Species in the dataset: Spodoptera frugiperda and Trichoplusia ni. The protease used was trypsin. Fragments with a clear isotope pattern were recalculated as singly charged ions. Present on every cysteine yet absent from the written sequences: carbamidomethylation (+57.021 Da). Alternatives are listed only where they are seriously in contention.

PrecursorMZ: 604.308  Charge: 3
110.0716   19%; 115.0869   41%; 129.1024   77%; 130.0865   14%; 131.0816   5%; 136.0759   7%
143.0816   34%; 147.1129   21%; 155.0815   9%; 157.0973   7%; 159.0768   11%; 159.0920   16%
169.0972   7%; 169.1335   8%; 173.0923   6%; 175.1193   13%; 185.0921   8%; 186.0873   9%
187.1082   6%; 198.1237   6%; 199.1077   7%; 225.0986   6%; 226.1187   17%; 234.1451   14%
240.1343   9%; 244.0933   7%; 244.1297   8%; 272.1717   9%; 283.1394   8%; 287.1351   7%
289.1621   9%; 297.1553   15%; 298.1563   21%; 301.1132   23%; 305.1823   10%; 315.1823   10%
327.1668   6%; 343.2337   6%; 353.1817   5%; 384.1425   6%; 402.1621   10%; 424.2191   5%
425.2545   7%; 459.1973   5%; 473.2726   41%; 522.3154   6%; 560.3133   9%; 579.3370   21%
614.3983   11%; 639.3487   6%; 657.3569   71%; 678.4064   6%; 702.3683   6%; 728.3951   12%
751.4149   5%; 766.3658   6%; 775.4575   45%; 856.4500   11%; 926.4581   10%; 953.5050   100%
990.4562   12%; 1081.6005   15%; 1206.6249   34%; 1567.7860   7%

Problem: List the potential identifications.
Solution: AATGQDWKPGAAPSPAASK, probability 99%

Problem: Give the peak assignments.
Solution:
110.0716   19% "unknown"; 115.0869   41% "a2"; 129.1024   77% "y1-18"; 130.0865   14% "y1-17"; 131.0816   5% "internal TG-28"; 136.0759   7% "unknown"
143.0816   34% "b2"; 147.1129   21% "y1"; 155.0815   9% "internal PG"; 157.0973   7% "internal PS-28"; 159.0768   11% "internal TG"; 159.0920   16% "Imm-W"
169.0972   7% "internal AP"; 169.1335   8% "unknown"; 173.0923   6% "internal AT"; 175.1193   13% "unknown"; 185.0921   8% "internal PS"; 186.0873   9% "internal GQ"
187.1082   6% "unknown"; 198.1237   6% "unknown"; 199.1077   7% "unknown"; 225.0986   6% "unknown"; 226.1187   17% "b3-18"; 234.1451   14% "y2"
240.1343   9% "internal AAP"; 244.0933   7% "internal QD"; 244.1297   8% "b3"; 272.1717   9% "unknown"; 283.1394   8% "b4-18"; 287.1351   7% "internal TGQ"
289.1621   9% "unknown"; 297.1553   15% "internal PGAA"; 298.1563   21% "unknown"; 301.1132   23% "internal GQD"; 305.1823   10% "y3"; 315.1823   10% "internal WK"
327.1668   6% "internal AAPS"; 343.2337   6% "unknown"; 353.1817   5% "internal APSP"; 384.1425   6% "unknown"; 402.1621   10% "internal TGQD"; 424.2191   5% "internal PSPAA"
425.2545   7% "unknown"; 459.1973   5% "unknown"; 473.2726   41% "y5"; 522.3154   6% "unknown"; 560.3133   9% "unknown"; 579.3370   21% "unknown"
614.3983   11% "unknown"; 639.3487   6% "y7-18"; 657.3569   71% "y7"; 678.4064   6% "unknown"; 702.3683   6% "unknown"; 728.3951   12% "y8"
751.4149   5% "unknown"; 766.3658   6% "unknown"; 775.4575   45% "unknown"; 856.4500   11% "y10"; 926.4581   10% "unknown"; 953.5050   100% "y11"
990.4562   12% "unknown"; 1081.6005   15% "y12"; 1206.6249   34% "unknown"; 1567.7860   7% "y16"

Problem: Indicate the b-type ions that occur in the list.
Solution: b2 and b3.